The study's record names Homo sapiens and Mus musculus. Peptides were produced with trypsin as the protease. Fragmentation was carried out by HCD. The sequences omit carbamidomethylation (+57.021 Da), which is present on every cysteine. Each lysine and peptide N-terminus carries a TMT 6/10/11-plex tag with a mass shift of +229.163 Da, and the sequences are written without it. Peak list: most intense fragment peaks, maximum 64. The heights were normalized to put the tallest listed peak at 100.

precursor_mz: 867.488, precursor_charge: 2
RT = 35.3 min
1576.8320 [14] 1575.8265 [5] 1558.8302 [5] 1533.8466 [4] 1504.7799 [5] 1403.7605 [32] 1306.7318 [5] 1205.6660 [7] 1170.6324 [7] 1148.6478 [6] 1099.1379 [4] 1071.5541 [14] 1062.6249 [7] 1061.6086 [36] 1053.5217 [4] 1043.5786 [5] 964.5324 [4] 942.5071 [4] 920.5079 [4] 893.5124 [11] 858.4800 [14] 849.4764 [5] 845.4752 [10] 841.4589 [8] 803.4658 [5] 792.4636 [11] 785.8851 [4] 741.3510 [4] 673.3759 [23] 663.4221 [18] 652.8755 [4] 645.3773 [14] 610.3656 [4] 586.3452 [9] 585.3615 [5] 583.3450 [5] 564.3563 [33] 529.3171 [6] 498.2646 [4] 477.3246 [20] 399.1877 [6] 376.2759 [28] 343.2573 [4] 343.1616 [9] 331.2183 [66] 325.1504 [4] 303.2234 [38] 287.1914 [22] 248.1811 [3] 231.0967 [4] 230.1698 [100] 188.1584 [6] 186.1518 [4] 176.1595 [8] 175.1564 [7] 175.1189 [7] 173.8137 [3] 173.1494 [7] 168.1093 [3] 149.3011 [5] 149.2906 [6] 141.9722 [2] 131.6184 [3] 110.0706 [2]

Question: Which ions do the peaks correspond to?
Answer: intact tag = 230.17, internal-TE = 231.10, a1 = 303.22, b1 = 331.22, internal-PTGS = 343.16, y1 = 376.28, internal-PATE = 399.19, y2 = 477.32, b3 = 529.32, y3 = 564.36, b4 = 586.35, a5 = 645.38, y4 = 663.42, b5 = 673.38, y5 = 792.46, b7 = 841.46, prec-H2O 2+ = 858.48, y6 = 893.51, b8 = 942.51, y7 = 964.53, y8-H2O = 1043.58, b9-H2O = 1053.52, y8 = 1061.61, b9 = 1071.55, y9 = 1148.65, b10 = 1170.63, y10 = 1205.67, y12 = 1403.76

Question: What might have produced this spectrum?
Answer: TPTGSPATEVSTK
Est. probability: 99%
Next best: -

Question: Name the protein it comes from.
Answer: Lysine-specific demethylase 2B (Kdm2b, Q6P1G2, Mus musculus), residues 466 to 478.

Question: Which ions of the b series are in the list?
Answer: b1, b3, b4, b5, b7, b8, b9 and b10.

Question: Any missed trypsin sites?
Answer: Zero.

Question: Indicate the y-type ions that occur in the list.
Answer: y1, y2, y3, y4, y5, y6, y7, y8, y9, y10 and y12.